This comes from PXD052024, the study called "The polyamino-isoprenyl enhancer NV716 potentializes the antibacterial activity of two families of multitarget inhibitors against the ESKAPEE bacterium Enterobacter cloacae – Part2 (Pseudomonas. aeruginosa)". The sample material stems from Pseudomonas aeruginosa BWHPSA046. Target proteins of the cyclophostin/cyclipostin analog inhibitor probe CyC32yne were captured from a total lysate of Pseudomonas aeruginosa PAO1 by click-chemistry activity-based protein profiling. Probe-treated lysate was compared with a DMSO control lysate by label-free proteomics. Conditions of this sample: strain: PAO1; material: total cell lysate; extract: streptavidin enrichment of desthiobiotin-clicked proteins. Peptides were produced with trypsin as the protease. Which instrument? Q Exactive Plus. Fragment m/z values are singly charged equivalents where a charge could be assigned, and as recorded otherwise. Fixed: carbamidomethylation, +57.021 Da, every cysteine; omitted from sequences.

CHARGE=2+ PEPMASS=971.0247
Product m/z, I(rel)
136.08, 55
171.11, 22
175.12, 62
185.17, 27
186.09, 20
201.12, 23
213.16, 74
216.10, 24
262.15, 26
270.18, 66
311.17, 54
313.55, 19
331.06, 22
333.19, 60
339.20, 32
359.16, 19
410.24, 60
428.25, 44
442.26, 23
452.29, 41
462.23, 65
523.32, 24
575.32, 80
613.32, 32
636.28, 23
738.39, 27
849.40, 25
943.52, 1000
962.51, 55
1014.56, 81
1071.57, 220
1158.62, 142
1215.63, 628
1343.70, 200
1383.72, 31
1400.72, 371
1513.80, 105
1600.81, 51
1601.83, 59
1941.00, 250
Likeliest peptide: VLGASLGQGSGAPGTILEASR [99%]
Elemental formula: C82H141N25O29 | Matched intensity: 83% | Bonds covered: 16 of 20 | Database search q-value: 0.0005 | Stretches of unproven order: V1-L2, P13-I16
Annotated peaks: 175.12 (y1) | 262.15 (y2) | 333.19 (y3) | 462.23 (y4) | 575.32 (y5) | 943.52 (y9) | 1014.56 (y10) | 1071.57 (y11) | 1158.62 (y12) | 1215.63 (y13) | 1343.70 (y14) | 1400.72 (y15) | 1513.80 (y16) | 1600.81 (y17) | 213.16 (b2) | 270.18 (b3) | 428.25 (b5) | 410.24 (b5-H2O) | 523.32 (b6-H2O) | 185.17 (a2) | 962.51 (precursor-NH3++) | 171.11 (LG internal) | 186.09 (GQ internal) | 201.12 (SL internal) | 216.10 (GAS internal)